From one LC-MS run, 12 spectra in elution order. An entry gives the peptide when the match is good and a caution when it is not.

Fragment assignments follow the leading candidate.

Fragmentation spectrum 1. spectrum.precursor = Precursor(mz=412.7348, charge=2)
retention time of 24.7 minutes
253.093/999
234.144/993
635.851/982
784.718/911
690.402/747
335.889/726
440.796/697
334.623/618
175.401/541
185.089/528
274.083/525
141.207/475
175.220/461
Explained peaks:
- 234.14: y2
- 253.09: b2
Candidate sequences:
1. HDKPLSK, probability 0.80

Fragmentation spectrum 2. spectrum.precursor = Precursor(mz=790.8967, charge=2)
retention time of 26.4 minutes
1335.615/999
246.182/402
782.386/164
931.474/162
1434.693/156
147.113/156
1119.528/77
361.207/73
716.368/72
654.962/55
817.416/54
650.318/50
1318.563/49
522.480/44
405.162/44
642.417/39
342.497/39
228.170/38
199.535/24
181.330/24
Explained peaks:
- 147.11: y1
- 228.17: y2-H2O
- 246.18: y2
- 361.21: y3
- 405.16: STTD internal
- 716.37: b7
- 782.39: precursor-NH3^2
- 817.42: b8
- 1119.53: b11
- 1335.62: b13
- 1434.69: b14
Candidate sequences:
1. RAAQSTTTNSTTDVK, probability 0.99

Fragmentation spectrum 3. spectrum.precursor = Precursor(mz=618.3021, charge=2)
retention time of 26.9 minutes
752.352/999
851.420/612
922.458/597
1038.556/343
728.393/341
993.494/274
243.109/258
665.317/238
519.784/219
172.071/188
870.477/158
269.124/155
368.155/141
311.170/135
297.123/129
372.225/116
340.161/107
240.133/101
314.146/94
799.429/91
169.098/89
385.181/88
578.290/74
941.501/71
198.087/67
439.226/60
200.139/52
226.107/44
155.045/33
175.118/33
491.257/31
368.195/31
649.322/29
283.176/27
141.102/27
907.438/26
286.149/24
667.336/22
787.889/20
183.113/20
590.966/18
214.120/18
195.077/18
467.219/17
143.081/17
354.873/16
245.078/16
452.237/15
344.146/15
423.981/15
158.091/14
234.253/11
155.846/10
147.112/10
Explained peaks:
- 143.08: AA internal
- 155.05: b2-NH3
- 158.09: y1-NH3
- 172.07: b2
- 175.12: y1
- 214.12: AAA internal
- 243.11: b3
- 286.15: a4
- 297.12: b4-NH3
- 314.15: b4
- 368.16: b5-NH3
- 385.18: b5
- 491.26: y4
- 578.29: y5
- 665.32: y6
- 752.35: y7
- 851.42: y8
- 922.46: y9
- 993.49: y10
Candidate sequences:
1. GNAAAVSSSSQTR, probability 0.99

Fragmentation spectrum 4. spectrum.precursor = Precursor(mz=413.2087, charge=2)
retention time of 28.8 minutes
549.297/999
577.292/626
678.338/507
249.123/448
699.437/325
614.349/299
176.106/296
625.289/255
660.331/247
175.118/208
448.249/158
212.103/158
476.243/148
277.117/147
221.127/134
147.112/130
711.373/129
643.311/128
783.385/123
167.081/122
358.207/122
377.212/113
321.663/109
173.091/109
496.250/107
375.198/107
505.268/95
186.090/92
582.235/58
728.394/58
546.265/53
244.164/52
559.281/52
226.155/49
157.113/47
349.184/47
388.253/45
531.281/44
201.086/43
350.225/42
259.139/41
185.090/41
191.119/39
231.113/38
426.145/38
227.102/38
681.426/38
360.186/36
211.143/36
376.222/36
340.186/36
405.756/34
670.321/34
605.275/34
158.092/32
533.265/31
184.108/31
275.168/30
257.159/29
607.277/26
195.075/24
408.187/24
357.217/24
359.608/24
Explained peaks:
- 158.09: y1-NH3
- 175.12: y1
- 249.12: a2
- 259.14: y2-NH3
- 277.12: b2
- 360.19: y3-NH3
- 377.21: y3
- 448.25: y4
- 531.28: y5-H2O
- 549.30: y5
- 660.33: y6-H2O
- 678.34: y6
Candidate sequences:
1. FETATTR, probability 0.98

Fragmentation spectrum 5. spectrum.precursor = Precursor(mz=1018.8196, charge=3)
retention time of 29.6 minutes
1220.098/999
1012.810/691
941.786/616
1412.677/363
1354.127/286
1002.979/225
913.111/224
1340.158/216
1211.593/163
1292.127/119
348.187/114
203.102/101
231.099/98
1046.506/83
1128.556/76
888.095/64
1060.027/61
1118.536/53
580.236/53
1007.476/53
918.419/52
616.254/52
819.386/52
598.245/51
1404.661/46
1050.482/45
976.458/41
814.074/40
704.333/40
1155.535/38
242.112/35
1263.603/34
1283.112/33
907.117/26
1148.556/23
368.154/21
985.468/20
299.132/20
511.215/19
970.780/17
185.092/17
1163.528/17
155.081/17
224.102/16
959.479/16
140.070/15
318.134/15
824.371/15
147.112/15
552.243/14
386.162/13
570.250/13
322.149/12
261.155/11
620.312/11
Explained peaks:
- 147.11: y1
- 155.08: GP internal
- 185.09: SP internal
- 203.10: a2
- 224.10: SGP-H2O internal
- 231.10: b2
- 242.11: SGP internal
- 261.16: y2
- 299.13: SGPG internal
- 322.15: PSH internal
- 348.19: y3
- 511.22: b6-H2O
- 598.25: b7-H2O
- 616.25: b7
- 704.33: b14^2
- 819.39: y8
- 913.11: y28^3
- 959.48: y19^2
- 1002.98: y20^2
- 1012.81: precursor-H2O^3
- 1050.48: b11
- 1118.54: b23^2
- 1211.59: y24-NH3^2
- 1220.10: y24^2
- 1263.60: y25^2
- 1283.11: y26-H2O^2
- 1292.13: y26^2
- 1354.13: b28^2
- 1412.68: y29^2
Candidate sequences:
1. TESGPGSPSHLSNRPSSGGSVTRPSTADSNK, probability 0.90

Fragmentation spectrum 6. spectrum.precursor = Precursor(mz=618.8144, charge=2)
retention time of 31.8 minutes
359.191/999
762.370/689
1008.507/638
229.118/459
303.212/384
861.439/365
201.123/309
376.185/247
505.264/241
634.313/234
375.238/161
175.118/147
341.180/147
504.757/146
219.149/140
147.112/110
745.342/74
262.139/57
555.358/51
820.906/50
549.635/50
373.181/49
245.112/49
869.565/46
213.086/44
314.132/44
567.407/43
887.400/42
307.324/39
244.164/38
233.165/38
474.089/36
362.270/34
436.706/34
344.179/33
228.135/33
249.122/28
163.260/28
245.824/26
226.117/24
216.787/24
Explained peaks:
- 175.12: y1
- 201.12: a2
- 228.14: VQ internal
- 229.12: b2
- 303.21: y2
- 376.19: b3
- 504.76: y8^2
- 634.31: y5
- 745.34: y6-NH3
- 762.37: y6
- 861.44: y7
- 1008.51: y8
Candidate sequences:
1. VEFVQESDKR, probability 0.99

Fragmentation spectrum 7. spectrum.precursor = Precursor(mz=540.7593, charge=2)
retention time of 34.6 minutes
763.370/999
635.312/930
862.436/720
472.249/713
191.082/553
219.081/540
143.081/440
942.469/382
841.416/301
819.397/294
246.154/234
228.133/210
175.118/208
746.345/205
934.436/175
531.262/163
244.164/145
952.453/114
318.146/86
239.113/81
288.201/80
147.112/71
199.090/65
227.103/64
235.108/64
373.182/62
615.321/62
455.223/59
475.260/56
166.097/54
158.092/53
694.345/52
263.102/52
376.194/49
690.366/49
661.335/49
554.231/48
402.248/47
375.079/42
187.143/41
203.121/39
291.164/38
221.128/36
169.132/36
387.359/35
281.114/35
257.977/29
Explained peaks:
- 158.09: y1-NH3
- 175.12: y1
- 191.08: a2
- 219.08: b2
- 227.10: PE internal
- 228.13: VQ internal
- 246.15: y2
- 318.15: b3
- 373.18: y6-H2O^2
- 455.22: y4-NH3
- 472.25: y4
- 635.31: y5
- 746.35: y6-NH3
- 763.37: y6
- 862.44: y7
Candidate sequences:
1. SMVQYPEAR, probability 0.99

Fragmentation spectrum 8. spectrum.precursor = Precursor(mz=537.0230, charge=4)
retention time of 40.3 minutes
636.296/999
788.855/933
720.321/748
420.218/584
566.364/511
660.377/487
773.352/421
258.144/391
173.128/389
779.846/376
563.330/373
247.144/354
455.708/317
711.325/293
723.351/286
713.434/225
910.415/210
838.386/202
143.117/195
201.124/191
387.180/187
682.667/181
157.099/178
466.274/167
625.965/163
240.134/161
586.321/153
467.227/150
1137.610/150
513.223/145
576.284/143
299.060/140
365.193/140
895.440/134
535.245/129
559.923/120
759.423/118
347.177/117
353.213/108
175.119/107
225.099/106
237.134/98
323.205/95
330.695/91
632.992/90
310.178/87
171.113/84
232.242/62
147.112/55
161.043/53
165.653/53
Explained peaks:
- 143.12: GL-CO internal
- 157.10: b2
- 171.11: GL internal
- 173.13: LS-CO internal
- 175.12: y1
- 201.12: LS internal
- 225.10: HS internal
- 237.13: VH internal
- 240.13: GLS-H2O internal
- 258.14: GLS internal
- 387.18: y7^2
- 420.22: y4
- 455.71: y8^2
- 513.22: y9^2
- 535.25: y5
- 625.97: y17^3
- 636.30: y6
- 682.67: y19^3
- 711.33: y13-H2O^2
- 720.32: y13^2
- 773.35: y7
- 779.85: y14-H2O^2
- 788.86: y14^2
- 838.39: y15^2
- 910.42: y8
Candidate sequences:
1. VGLSIVHSLVDDHHTDSSAR, probability 0.99

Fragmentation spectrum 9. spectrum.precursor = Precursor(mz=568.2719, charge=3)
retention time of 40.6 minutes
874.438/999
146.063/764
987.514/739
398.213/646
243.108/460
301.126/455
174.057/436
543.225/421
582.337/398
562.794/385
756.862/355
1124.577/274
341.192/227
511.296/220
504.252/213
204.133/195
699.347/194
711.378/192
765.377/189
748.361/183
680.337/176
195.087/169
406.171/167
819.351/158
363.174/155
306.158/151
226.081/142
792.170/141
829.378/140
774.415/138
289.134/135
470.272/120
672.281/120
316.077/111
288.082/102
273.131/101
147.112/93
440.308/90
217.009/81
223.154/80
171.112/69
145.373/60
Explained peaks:
- 146.06: a1
- 147.11: y1
- 171.11: IG internal
- 174.06: b1
- 195.09: GH internal
- 204.13: y2
- 243.11: NQ internal
- 273.13: YH-CO internal
- 301.13: YH internal
- 341.19: y3
- 398.21: y4
- 406.17: NQY internal
- 511.30: y5
- 543.23: NQYH internal
- 562.79: y10^2
- 582.34: y6
- 699.35: y12-H2O^2
- 711.38: y7
- 756.86: y13-NH3^2
- 765.38: y13^2
- 874.44: y8
- 987.51: y9
- 1124.58: y10
Candidate sequences:
1. [Acetyl]-MNQYHIYEAIGHGK, probability 0.99

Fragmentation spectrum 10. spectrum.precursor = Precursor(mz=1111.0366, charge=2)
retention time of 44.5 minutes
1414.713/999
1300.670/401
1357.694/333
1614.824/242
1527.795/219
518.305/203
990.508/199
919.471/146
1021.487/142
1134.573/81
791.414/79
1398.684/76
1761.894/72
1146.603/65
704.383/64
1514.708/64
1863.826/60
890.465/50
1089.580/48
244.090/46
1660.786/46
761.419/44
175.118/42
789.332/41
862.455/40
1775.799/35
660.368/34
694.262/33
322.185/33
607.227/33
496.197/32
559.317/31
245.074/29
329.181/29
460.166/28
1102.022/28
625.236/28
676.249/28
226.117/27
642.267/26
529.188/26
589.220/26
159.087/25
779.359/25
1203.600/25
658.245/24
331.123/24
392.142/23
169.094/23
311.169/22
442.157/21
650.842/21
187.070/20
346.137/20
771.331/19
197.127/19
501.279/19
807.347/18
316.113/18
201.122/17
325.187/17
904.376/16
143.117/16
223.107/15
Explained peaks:
- 175.12: y1
- 187.07: AD internal
- 197.13: PV internal
- 201.12: SI internal
- 245.07: DE internal
- 311.17: PGGV internal
- 316.11: ADE internal
- 322.19: y2
- 325.19: IGGP internal
- 331.12: b4
- 392.14: DEF internal
- 442.16: b5-H2O
- 460.17: b5
- 501.28: y4-NH3
- 518.31: y4
- 589.22: b6-H2O
- 607.23: b6
- 650.84: y13^2
- 676.25: b7-H2O
- 694.26: b7
- 704.38: y5
- 789.33: b8-H2O
- 791.41: y6
- 807.35: b8
- 862.46: y7
- 919.47: y8
- 990.51: y9
- 1089.58: y10
- 1102.02: precursor-H2O^2
- 1146.60: y11
- 1300.67: y13
- 1357.69: y14
- 1414.71: y15
- 1527.80: y16
- 1614.82: y17
- 1761.89: y18
Candidate sequences:
1. GSADEFSIGGPGGVAGASWPVFR, probability 0.99

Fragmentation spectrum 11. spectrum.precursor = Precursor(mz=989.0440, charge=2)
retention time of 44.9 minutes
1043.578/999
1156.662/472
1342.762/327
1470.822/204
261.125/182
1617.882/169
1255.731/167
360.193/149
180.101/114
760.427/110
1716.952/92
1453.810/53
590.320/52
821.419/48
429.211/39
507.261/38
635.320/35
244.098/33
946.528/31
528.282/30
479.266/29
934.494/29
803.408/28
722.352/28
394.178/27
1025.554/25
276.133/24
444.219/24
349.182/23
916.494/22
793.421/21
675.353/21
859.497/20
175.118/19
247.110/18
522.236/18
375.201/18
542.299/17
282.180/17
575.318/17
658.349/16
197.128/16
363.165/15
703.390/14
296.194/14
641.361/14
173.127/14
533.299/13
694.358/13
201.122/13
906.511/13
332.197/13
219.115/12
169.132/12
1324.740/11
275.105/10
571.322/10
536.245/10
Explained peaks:
- 173.13: LS-CO internal
- 175.12: y1
- 197.13: b2-CH4SO
- 201.12: LS internal
- 219.12: M[Oxidation]V-CO internal
- 247.11: M[Oxidation]V internal
- 261.13: b2
- 276.13: FQ internal
- 296.19: b3-CH4SO
- 332.20: a3
- 349.18: y3
- 360.19: b3
- 363.17: FQS internal
- 375.20: VFQ internal
- 394.18: M[Oxidation]VF internal
- 479.27: a4
- 507.26: b4
- 522.24: M[Oxidation]VFQ internal
- 533.30: y5
- 571.32: b5-CH4SO
- 590.32: y6
- 635.32: b5
- 658.35: b6-CH4SO
- 694.36: a6
- 722.35: b6
- 760.43: y8
- 793.42: a7
- 803.41: b7-H2O
- 821.42: b7
- 859.50: y9
- 906.51: a8
- 916.49: b8-H2O
- 934.49: b8
- 946.53: y10
- 1043.58: y11
- 1156.66: y12
- 1255.73: y13
- 1324.74: y14-H2O
- 1342.76: y14
- 1470.82: y15
- 1617.88: y16
- 1716.95: y17
Candidate sequences:
1. LM[Oxidation]VFQSVLPSVGIGALSSR, probability 0.99

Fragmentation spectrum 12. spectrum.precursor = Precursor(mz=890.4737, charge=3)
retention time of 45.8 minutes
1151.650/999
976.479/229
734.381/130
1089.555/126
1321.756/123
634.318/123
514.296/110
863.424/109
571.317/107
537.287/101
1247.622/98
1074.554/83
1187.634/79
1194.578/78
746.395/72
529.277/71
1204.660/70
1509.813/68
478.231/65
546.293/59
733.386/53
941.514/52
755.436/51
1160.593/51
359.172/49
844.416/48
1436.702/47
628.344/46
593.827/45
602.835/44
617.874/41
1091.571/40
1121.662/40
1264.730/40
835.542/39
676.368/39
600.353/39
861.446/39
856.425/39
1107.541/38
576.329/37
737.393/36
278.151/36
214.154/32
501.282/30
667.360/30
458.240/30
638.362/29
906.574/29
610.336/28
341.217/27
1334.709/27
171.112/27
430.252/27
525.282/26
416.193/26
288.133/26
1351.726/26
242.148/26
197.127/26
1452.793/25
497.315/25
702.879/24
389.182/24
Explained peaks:
- 214.15: a2
- 242.15: b2
- 278.15: y2
- 341.22: b3
- 389.18: y3-H2O
- 478.23: y4
- 537.29: b10-H2O^2
- 546.29: b10^2
- 593.83: b11-H2O^2
- 602.84: b11^2
- 634.32: y6
- 667.36: b12-H2O^2
- 676.37: b12^2
- 702.88: b13-H2O^2
- 733.39: y7
- 746.40: b7-H2O
- 844.42: y8-NH3
- 861.45: y8
- 976.48: y9
- 1074.55: b10-NH3
- 1089.56: y10
- 1091.57: b10
- 1160.59: y11
- 1187.63: b11-NH3
- 1204.66: b11
- 1247.62: y12
- 1334.71: b12-NH3
- 1351.73: b12
Candidate sequences:
1. QLVTQGHVLDLFASALDQVGVAEMK, probability 0.99
Probably mixed in: ALNKPVIVASQLLESMIEYPTPTR [z=3] - y5 571.32, y6 734.38, y7 863.42, b9 906.57, y9 1107.54, b11 1121.66, y10 1194.58, y12 1436.70

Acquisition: The sample analysed here came from Arabidopsis thaliana. Digestion: trypsin.